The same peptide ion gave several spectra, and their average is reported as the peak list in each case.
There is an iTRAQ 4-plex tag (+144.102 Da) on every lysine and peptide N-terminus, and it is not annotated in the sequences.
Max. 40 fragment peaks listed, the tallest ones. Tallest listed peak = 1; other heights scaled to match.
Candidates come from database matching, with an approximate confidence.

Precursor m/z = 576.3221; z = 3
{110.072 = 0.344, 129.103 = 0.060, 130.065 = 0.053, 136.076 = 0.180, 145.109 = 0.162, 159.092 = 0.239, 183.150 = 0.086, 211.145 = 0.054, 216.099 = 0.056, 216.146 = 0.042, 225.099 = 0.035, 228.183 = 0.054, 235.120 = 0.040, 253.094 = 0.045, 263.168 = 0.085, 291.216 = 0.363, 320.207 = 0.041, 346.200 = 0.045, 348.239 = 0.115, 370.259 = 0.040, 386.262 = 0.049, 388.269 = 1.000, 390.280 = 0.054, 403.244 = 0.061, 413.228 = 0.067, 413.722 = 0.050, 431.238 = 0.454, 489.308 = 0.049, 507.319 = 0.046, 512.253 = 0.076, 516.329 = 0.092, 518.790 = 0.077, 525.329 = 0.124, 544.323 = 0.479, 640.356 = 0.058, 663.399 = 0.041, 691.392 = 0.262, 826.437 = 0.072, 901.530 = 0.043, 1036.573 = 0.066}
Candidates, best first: {"ASQIFPLWDHPK": "confident"}
PTMs: only the fixed ones
Chemical formula: C77[13C]6H123N19[15N]2O19
Share of listed intensity explained: 87%
Backbone bonds with an ion: 9 of 11
Ions assigned:
y1+ 291.216
y2+ 388.269
y3+ 525.329
y3++ 263.168
y4+ 640.356
y5+ 826.437
y5++ 413.722
y7+ 1036.573
y7++ 518.790
b1+ 216.146
b3+ 431.238
b4+ 544.323
b5+ 691.392
b7+ 901.530
y2-H2O+ 370.259
y3-H2O+ 507.319
b3-H2O+ 413.228
a3+ 403.244
a4+ 516.329
a5+ 663.399
int. PL-CO 183.150
int. PL 211.145
int. SQ 216.099
int. DH-CO 225.099
int. HP 235.120
int. DH 253.094
int. PLWD 512.253
Imm-H 110.072
Imm-W 159.092
intact tag 145.109

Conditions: The biological source of the sample is Plasmodium falciparum. The spectra were recorded with HCD fragmentation.